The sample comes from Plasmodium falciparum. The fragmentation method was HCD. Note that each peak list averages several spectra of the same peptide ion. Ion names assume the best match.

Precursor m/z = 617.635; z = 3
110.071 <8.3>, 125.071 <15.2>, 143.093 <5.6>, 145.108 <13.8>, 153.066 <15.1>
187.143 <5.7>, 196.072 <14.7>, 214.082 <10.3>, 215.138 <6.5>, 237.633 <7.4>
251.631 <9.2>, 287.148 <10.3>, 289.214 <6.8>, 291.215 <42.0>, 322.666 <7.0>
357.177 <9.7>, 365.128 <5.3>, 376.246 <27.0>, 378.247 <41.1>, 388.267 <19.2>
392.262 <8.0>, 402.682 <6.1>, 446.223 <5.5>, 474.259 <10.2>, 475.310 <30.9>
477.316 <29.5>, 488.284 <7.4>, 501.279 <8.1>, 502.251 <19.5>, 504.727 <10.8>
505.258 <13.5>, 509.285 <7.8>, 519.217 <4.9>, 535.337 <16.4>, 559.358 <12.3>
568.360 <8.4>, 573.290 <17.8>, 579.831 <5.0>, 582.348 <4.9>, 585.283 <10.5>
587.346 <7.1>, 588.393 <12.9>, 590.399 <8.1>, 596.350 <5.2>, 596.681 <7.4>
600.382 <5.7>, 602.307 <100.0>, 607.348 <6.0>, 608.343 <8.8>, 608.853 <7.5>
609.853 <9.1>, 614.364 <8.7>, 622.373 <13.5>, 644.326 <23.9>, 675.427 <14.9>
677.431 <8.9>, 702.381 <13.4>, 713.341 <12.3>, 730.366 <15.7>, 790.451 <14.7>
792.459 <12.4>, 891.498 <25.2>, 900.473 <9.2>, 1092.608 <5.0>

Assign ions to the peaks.
110.07 → immonium H
145.11 → intact tag
251.63 → b3++
287.15 → b4++
322.67 → b5++
357.18 → y6-NH3++
365.13 → C[+57.0215]FG internal
402.68 → b6++
474.26 → a3
502.25 → b3
504.73 → b8++
505.26 → y4
573.29 → b4
585.28 → y5-NH3
602.31 → y5
644.33 → b5
713.34 → y6-NH3
730.37 → y6
900.47 → y8

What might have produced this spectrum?
1. [+144.1021]-YGHAAC[+57.0215]FGLQPGC[+57.0215]LR: 0.99